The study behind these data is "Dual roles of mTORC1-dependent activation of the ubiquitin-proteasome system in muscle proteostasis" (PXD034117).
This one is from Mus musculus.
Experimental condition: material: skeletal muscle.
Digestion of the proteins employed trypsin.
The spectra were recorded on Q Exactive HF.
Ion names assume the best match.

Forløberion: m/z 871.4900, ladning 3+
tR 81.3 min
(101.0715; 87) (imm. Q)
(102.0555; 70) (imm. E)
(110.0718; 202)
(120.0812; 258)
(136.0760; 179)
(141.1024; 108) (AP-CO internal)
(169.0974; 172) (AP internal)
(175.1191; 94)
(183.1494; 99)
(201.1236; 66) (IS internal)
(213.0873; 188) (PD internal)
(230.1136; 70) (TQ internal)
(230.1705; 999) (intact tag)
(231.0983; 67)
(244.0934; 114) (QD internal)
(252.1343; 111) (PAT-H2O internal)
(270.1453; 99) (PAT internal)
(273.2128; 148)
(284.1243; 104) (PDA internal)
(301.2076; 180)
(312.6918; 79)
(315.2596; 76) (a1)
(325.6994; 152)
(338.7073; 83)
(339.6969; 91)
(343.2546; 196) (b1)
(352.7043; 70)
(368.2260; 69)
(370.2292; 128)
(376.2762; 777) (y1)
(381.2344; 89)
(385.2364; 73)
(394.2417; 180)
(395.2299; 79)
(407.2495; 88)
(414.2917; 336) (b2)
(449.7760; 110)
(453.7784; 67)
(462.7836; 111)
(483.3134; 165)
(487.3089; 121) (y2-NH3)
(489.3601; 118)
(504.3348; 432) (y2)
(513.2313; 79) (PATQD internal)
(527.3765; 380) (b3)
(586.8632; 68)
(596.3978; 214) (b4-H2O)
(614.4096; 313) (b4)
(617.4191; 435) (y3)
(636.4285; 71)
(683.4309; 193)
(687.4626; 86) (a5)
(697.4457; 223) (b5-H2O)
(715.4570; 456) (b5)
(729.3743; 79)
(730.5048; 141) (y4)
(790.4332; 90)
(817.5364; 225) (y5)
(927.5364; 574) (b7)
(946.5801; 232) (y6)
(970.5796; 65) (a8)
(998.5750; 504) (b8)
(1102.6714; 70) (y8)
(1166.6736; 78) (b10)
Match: [+229.1629]-LAISTPDAPATQDGVESLLQK[+229.1629] (0.99)
Theoretical neutral mass: 2611.4474 Da
Precursor error: +0.3 ppm
Matched intensity: 70%
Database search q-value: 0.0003
From protein: N(6)-adenosine-methyltransferase catalytic subunit METTL3 (Mettl3, Q8C3P7)
Protein positions: 102-122
Order taken from the database: P6-D7, P9-A10, T11-D13, G14-V15